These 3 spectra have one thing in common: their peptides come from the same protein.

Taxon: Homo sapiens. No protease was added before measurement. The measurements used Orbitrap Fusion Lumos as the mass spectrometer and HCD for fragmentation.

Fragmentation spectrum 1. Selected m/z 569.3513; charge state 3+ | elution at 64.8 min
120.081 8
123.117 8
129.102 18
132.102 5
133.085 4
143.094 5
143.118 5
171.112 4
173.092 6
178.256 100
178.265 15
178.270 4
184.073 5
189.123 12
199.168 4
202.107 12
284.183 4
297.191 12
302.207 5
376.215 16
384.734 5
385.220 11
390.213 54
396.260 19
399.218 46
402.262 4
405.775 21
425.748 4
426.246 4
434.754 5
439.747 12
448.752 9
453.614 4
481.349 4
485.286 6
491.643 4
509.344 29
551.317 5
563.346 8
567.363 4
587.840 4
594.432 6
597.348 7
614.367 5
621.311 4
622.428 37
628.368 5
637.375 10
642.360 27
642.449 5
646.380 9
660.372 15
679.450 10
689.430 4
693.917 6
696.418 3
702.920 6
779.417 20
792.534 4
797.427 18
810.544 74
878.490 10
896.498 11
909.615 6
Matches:
1) EAKAFLHVPAKVIIGL, 99%
Ion assignments: 120.081 [Imm-F], 132.102 [y1], 171.112 [y2-18], 173.092 [a2], 189.123 [y2], 297.191 [internal PAK], 302.207 [y3], 390.213 [b7-18^2], 396.260 [internal VPAK], 399.218 [b7^2], 405.775 [y8^2], 439.747 [b8-18^2], 448.752 [b8^2], 509.344 [internal PAKVI], 563.346 [parent-18^3], 587.840 [b11-18^2], 622.428 [internal PAKVII], 637.375 [b12-18^2], 642.360 [b6-18], 642.449 [y6], 646.380 [b12^2], 660.372 [b6], 689.430 [y13^2], 693.917 [b13-18^2], 702.920 [b13^2], 779.417 [b7-18], 797.427 [b7], 810.544 [y8], 878.490 [b8-18], 896.498 [b8], 909.615 [y9]

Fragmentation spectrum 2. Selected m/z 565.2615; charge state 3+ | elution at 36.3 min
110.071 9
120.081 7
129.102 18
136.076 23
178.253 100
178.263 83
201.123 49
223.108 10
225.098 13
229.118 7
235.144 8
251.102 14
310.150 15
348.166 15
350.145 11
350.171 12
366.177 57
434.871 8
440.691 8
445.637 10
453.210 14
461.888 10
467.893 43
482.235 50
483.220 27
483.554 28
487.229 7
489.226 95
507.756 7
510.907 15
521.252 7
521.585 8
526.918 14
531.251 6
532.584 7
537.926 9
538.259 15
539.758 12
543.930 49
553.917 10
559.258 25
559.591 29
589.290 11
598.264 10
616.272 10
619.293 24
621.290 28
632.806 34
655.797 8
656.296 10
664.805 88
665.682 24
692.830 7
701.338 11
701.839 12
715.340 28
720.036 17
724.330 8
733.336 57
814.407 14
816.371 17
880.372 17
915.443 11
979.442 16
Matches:
1) DLHSYVVM(ox)NHGRSY, 99%
Ion assignments: 110.071 [Imm-H], 136.076 [Imm-Y], 201.123 [a2], 225.098 [internal HS], 229.118 [b2], 251.102 [y2-18], 310.150 [y5^2], 348.166 [b3-18], 350.171 [internal SYV], 366.177 [b3], 440.691 [y7^2], 453.210 [b4], 482.235 [y4], 487.229 [internal HSYV], 489.226 [y12^3], 507.756 [y9-64^2], 526.918 [y13^3], 539.758 [y9^2], 543.930 [parent-64^3], 559.258 [parent-18^3], 559.591 [parent-17^3], 589.290 [y10-64^2], 598.264 [b5-18], 616.272 [b5], 619.293 [y5], 621.290 [y10^2], 632.806 [y11-64^2], 655.797 [y11-18^2], 656.296 [y11-17^2], 664.805 [y11^2], 715.340 [b6], 724.330 [y12-18^2], 733.336 [y6], 814.407 [b7], 816.371 [y7-64], 880.372 [y7], 915.443 [y8-64], 979.442 [y8]

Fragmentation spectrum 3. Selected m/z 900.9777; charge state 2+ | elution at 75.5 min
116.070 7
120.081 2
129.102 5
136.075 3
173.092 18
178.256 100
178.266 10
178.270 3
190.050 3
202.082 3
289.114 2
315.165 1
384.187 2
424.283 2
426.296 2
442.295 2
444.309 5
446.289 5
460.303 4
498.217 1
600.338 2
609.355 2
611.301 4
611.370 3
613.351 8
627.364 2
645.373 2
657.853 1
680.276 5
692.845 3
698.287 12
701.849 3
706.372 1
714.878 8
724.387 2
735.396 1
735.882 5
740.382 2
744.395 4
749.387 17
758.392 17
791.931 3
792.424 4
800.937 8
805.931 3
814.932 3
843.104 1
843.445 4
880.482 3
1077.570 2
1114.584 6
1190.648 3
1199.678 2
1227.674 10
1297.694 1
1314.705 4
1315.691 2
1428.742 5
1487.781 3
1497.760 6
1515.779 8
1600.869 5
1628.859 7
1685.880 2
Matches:
1) (pyro)-QEEKILRYALSNSIGP, 98%
Ion assignments: 116.070 [y1], 136.075 [Imm-Y], 173.092 [y2], 289.114 [internal SNS], 315.165 [internal LSN], 498.217 [b4], 611.301 [b5], 657.853 [b11^2], 706.372 [b6-18], 714.878 [b12^2], 724.387 [b6], 749.387 [b13-18^2], 805.931 [b14-18^2], 814.932 [b14^2], 843.445 [b15^2], 880.482 [b7], 1077.570 [y10], 1114.584 [b9], 1190.648 [y11], 1199.678 [a10], 1227.674 [b10], 1314.705 [b11], 1428.742 [b12], 1487.781 [a13], 1497.760 [b13-18], 1515.779 [b13], 1600.869 [a14], 1628.859 [b14], 1685.880 [b15]

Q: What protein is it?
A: Nidogen-1 (NID1, P14543).

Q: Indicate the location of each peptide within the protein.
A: DLHSYVVMNHGRSY (457-470), QEEKILRYALSNSIGP (644-659), EAKAFLHVPAKVIIGL (968-983).

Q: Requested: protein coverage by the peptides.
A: 46 of 1247 residues; coverage 4%.